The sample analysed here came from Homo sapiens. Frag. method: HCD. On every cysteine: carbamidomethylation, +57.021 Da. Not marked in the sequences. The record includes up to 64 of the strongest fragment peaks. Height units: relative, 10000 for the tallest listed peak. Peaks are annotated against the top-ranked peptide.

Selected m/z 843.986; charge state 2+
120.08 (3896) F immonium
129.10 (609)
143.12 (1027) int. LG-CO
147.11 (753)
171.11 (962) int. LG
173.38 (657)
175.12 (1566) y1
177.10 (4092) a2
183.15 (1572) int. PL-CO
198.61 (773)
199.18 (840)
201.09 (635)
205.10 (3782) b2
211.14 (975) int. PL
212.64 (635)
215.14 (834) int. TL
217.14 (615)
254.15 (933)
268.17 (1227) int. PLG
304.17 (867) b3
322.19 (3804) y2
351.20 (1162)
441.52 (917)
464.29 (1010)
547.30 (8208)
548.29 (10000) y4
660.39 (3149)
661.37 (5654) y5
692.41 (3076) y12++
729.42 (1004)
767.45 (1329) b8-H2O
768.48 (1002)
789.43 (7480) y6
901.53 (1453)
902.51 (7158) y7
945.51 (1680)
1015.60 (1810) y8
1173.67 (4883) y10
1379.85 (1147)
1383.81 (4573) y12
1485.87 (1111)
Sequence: GFVPLGTLLQLPQ(+0.98)FR (confidence 60%); else GFVPLGTLLQ(+0.98)LPQFR (confidence 35%)
Taxon: Homo sapiens
Neutral mass: 1685.957 Da